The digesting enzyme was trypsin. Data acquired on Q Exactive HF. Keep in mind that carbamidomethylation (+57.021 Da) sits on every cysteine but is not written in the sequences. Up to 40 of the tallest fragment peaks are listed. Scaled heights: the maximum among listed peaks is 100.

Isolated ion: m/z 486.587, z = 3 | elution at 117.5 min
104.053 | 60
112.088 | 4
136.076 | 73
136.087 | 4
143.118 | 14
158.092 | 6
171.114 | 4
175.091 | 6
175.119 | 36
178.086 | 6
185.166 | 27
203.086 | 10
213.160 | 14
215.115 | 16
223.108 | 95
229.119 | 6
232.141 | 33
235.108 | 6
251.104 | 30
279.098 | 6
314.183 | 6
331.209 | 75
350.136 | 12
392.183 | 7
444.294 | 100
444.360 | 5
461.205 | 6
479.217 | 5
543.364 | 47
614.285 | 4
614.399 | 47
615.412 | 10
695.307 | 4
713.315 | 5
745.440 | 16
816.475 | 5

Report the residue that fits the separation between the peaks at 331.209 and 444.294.
The gap comes to 113.085. The residue that fits is leucine or isoleucine (L/I), residue mass 113.084.

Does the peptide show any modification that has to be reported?
None to report.

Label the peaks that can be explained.
175.119  y1 +R
232.141  y2 +G
331.209  y3 +V
444.294  y4 +I
543.364  y5 +V
614.399  y6 +A
745.440  y7 +M
816.475  y8 +A
251.104  b2 +SY
479.217  b4 +LD
713.315  b6 +YA
158.092  y1-NH3
215.115  y2-NH3
314.183  y3-NH3
461.205  b4-H2O
695.307  b6-H2O
223.108  a2
143.118  int(AV-CO)
171.114  int(AV)
175.091  int(AM-CO)
185.166  int(VI-CO)
203.086  int(AM)
213.160  int(VI)
229.119  int(LD)
235.108  int(YA)
279.098  int(DY)
350.136  int(DYA)
392.183  int(YLD)
104.053  imm. M
112.088  imm. R-NH3
136.076  imm. Y

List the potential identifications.
SYLDYAMAVIVGR (almost certain, 99%)

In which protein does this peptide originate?
DNA gyrase subunit A (gyrA, A0ACD4B600, Microbacterium maritypicum), residues 28 to 40.

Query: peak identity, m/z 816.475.
m/z 816.475 corresponds to y8, i.e. the last 8 residues (AMAVIVGR), charge 1+.

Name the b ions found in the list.
b2, b4 and b6.

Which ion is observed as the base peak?
m/z 444.294 represents y4, namely the last 4 residues (IVGR), charge 1+.